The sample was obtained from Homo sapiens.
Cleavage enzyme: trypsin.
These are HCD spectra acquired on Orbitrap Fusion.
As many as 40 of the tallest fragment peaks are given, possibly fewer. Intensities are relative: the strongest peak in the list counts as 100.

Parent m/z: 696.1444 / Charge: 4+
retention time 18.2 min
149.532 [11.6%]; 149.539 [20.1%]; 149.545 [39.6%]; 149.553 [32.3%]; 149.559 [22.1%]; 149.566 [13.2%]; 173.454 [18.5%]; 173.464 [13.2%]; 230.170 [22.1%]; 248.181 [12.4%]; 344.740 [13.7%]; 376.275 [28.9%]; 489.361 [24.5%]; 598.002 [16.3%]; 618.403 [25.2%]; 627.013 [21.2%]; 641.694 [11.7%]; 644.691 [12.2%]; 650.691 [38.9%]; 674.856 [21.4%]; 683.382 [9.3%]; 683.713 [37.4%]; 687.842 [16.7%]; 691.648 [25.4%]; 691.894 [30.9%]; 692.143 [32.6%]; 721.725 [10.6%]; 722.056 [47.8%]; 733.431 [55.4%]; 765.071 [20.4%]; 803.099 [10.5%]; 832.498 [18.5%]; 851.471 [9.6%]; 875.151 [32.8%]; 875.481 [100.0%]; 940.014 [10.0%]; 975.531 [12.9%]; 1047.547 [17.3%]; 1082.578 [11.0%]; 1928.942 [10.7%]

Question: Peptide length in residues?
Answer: Residue count: 17.

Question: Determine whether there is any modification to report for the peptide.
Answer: Yes. The peptide carries the following: a TMT 6/10/11-plex tag on the N-terminus, a TMT 6/10/11-plex tag on K2, a TMT 6/10/11-plex tag on K7, carbamidomethylation on C9 and a TMT 6/10/11-plex tag on K17.

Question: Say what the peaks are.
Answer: tag ion (230.170), b2++ (344.740), y1+ (376.275), y2+ (489.361), b10+++ (598.002), y3+ (618.403), b11+++ (627.013), b12+++ (650.691), b13+++ (683.713), b14+++ (722.056), y4+ (733.431), b15+++ (765.071), y5+ (832.498), b11++ (940.014), b12++ (975.531), y15++ (1047.547), b14++ (1082.578)

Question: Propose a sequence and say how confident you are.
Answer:
#1 [TMT6plex]-TK[TMT6plex]PESSK[TMT6plex]GC[Carbamidomethyl]ESAVDELK[TMT6plex] (confident, 99%)

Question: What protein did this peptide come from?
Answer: Shootin-1 (SHTN1, A0MZ66), residues 434 to 450.

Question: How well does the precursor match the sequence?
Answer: The error is +3.0 ppm, given a calculated m/z of 696.1423.

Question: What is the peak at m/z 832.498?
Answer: For m/z 832.498, the assignment is y5+: the last 5 residues (VDELK), charge 1+.

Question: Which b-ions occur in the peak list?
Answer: b2, b10, b11, b12, b13, b14 and b15.